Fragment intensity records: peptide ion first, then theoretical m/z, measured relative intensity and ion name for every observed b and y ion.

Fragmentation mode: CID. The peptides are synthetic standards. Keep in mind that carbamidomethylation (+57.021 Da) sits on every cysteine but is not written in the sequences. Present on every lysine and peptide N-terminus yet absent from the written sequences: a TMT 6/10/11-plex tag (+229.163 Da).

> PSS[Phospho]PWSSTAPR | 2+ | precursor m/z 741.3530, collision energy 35
272.1717	5	y(2)
343.2088	3	y(3)
414.2550	4	b(2)
444.2565	4	y(4)
531.2885	10	y(5)
578.2452	3	y(10)^2
581.2534	2	b(3)
618.3206	10	y(6)
678.3062	28	b(4)
804.3999	2	y(7)
864.3854	5	b(5)
901.4526	100	y(8)
951.4175	3	b(6)
1068.4510	2	y(9)
1155.4830	2	y(10)
1210.5343	3	b(9)
1307.5870	3	b(10)

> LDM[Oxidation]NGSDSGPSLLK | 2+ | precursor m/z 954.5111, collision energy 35
343.2543	7	b(1)
376.2757	26	y(1)
458.2812	37	b(2)
489.3598	16	y(2)
602.4438	6	y(3)
605.3166	2	b(3)
689.4759	2	y(4)
719.3596	4	b(4)
786.5287	13	y(5)
863.4130	2	b(6)
930.5822	100	y(7)
978.4400	56	b(7)
1045.6091	7	y(8)
1065.4720	6	b(8)
1122.4935	6	b(9)
1132.6411	5	y(9)
1189.6626	7	y(10)
1303.7056	6	y(11)
1306.5782	2	b(11)
1419.6624	6	b(12)
1450.7410	17	y(12)
1532.7463	15	b(13)
1565.7678	7	y(13)

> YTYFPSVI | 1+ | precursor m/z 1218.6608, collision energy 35
393.2336	4	b(1)
415.2551	1	y(4)
494.2812	9	b(2)
657.3445	41	b(3)
804.4130	100	b(4)
901.4657	2	b(5)
988.4977	13	b(6)
1087.5662	39	b(7)

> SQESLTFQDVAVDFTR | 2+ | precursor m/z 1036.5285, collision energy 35
317.2022	3	b(1)
423.2350	42	y(3)
445.2608	9	b(2)
538.2620	10	y(4)
574.3034	27	b(3)
637.3304	5	y(5)
661.3354	26	b(4)
708.3675	16	y(6)
774.4195	29	b(5)
807.4359	100	y(7)
875.4672	28	b(6)
922.4629	15	y(8)
1050.5215	9	y(9)
1150.5941	15	b(8)
1197.5898	26	y(10)
1265.6211	88	b(9)
1298.6376	34	y(11)
1364.6896	20	b(10)
1411.7216	11	y(12)
1435.7267	14	b(11)
1498.7537	27	y(13)
1534.7950	12	b(12)
1627.7963	7	y(14)
1649.8220	34	b(13)
1755.8549	4	y(15)
1796.8904	1	b(14)
1897.9381	5	b(15)

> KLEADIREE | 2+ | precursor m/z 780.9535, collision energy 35
508.3130	4	b(5)^2
546.2882	85	y(4)
564.8551	1	b(6)^2
587.4281	5	b(1)
642.9056	8	b(7)^2
661.3151	1	y(5)
700.5121	2	b(2)
707.4269	13	b(8)^2
732.3522	4	y(6)
829.5547	6	b(3)
861.3948	1	y(7)
900.5919	2	b(4)
974.4789	2	y(8)
1015.6188	100	b(5)
1128.7029	1	b(6)

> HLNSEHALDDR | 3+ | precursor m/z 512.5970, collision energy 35
175.1190	10	y(1)
290.1459	41	y(2)
297.6817	4	b(3)^2
341.1977	3	b(4)^2
363.6801	13	y(6)^2
367.2291	3	b(1)
405.1729	3	y(3)
405.7190	4	b(5)^2
428.2014	1	y(7)^2
471.7174	4	y(8)^2
474.2485	39	b(6)^2
480.3132	21	b(2)
518.2569	2	y(4)
528.7389	1	y(9)^2
566.3090	7	b(8)^2
589.2940	17	y(5)
594.3561	4	b(3)
623.8225	100	b(9)^2
681.3881	19	b(4)
726.3529	6	y(6)
810.4307	14	b(5)